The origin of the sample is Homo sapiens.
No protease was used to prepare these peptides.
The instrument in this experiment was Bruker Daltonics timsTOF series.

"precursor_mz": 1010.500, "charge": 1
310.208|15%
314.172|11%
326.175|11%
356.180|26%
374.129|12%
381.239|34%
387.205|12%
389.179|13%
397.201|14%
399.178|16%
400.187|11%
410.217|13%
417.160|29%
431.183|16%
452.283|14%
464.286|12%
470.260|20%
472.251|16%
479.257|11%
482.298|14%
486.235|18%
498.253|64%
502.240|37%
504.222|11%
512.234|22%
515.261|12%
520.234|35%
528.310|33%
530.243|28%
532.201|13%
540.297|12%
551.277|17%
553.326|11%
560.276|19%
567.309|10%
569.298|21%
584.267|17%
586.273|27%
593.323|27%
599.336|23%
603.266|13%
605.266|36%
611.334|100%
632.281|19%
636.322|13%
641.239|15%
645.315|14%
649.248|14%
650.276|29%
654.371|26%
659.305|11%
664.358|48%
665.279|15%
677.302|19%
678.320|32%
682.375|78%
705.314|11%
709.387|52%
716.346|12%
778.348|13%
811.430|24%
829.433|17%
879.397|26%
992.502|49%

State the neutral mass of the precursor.
Result 1009.493 Da; calc: (m/z − 1.00728) × 1.

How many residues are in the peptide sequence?
It contains 9 residues.

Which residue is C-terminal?
Tyrosine, written Y.

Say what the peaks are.
internal-PVI at 310.208; b4+ at 399.178; y3+ at 400.187; a5+ at 470.260; b5+ at 498.253; internal-PVIAF at 528.310; b6-H2O+ at 593.323; b6+ at 611.334; a7+ at 654.371; b7-H2O+ at 664.358; b7+ at 682.375; y6+ at 709.387; b8-H2O+ at 811.430; b8+ at 829.433; prec-H2O+ at 992.502

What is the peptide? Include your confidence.
1. ATEPVIAFY, probability 90%
Another precursor seems to contribute: SEAEIFTTL/1 at m/z 1010.50, with b4+ at 417.160; b5+ at 530.243; b6+ at 677.302; b7+ at 778.348; b8+ at 879.397